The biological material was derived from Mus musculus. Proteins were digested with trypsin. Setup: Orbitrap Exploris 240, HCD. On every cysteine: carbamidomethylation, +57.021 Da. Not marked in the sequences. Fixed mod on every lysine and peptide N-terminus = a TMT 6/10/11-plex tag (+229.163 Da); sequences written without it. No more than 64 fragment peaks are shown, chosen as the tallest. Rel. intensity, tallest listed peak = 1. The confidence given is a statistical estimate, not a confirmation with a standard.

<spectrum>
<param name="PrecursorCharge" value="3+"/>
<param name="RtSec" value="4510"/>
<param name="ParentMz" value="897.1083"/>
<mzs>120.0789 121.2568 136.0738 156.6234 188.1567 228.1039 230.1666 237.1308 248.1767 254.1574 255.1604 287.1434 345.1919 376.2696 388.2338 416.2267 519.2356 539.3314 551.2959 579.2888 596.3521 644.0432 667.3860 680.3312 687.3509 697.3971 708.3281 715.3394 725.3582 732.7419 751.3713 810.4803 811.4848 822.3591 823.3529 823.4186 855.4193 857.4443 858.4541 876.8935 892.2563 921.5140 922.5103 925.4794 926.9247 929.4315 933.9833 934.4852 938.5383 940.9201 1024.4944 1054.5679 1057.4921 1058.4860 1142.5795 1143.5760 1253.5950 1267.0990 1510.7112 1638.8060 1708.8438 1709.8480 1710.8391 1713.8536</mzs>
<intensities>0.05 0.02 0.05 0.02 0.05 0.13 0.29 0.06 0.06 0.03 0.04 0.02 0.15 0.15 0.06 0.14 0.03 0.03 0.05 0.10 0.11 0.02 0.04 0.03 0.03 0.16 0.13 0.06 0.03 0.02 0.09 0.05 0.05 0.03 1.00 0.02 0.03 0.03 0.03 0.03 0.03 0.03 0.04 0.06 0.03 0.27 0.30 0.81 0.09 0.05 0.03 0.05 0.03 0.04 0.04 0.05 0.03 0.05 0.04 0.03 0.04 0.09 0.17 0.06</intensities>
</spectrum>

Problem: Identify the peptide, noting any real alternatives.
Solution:
  DAYEDPRFNAEVDQITGYK (0.99)

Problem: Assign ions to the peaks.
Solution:
376.2696  y1
539.3314  y2
596.3521  y3
697.3971  y4
810.4803  y5
938.5383  y6
933.9833  y14++
345.1919  b1
416.2267  b2
579.2888  b3
708.3281  b4
823.3529  b5
921.5140  y6-NH3
725.3582  y11-NH3++
925.4794  y14-NH3++
1058.4860  b7-H2O
388.2338  a2
551.2959  a3
680.3312  a4
254.1574  PR internal
715.3394  PRFNAE internal
120.0789  Imm-F
136.0738  Imm-Y
230.1666  cleaved tag
811.4848  y5 iso1

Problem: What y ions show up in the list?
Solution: y1, y2, y3, y4, y5, y6 and y14.

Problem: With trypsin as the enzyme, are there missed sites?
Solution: 1 (after R7).